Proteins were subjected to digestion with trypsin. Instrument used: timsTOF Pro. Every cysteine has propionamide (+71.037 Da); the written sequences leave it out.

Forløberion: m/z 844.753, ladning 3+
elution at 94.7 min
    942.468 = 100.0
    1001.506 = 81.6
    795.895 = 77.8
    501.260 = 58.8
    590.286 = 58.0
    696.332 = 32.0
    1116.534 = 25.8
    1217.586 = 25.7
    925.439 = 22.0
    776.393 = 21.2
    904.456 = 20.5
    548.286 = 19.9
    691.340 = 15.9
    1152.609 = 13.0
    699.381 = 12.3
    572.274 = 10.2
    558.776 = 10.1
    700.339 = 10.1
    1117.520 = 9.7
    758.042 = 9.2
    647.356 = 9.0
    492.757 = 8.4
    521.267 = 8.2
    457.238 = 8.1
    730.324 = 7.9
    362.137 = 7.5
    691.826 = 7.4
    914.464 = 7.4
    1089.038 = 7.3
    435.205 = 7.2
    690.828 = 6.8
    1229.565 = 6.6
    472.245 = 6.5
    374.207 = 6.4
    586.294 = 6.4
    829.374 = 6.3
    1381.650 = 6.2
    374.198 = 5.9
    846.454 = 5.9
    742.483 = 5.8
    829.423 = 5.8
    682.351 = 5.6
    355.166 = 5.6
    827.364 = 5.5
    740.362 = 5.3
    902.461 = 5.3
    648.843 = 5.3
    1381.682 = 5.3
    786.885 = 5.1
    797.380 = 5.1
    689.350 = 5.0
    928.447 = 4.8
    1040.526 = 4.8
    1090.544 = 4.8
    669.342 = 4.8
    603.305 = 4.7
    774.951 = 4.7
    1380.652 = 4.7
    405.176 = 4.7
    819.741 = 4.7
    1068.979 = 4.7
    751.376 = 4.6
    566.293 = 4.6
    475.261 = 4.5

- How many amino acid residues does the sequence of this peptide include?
  21 residues long.

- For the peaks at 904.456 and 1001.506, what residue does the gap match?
  Taking the difference yields 97.050, in agreement with proline (P), residue mass 97.053.

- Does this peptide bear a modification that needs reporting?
  Modifications to report: none.

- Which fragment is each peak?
  435.205,y3 +EMR
548.286,y4 +L
647.356,y5 +V
776.393,y6 +E
904.456,y7 +Q
1001.506,y8 +P
501.260,y8++
1116.534,y9 +D
558.776,y9++
1217.586,y10 +T
1380.652,y11 +Y
690.828,y11++
795.895,y13++ +PL
696.332,b6
942.468,b8 +FV
1152.609,b10 +PL
786.885,y13-H2O++
925.439,b8-NH3
374.207,PLY internal
590.286,PLYTD internal
1381.650,y11 isotope

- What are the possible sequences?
  #1 IENPNQFVPLYTDPQEVLEMR | near certain, 99%

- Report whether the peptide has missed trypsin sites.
  None present.

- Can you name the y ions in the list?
  y3, y4, y5, y6, y7, y8, y9, y10, y11 and y13.

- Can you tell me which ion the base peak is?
  The peak at m/z 942.468 is b8: the first 8 residues (IENPNQFV), charge 1+.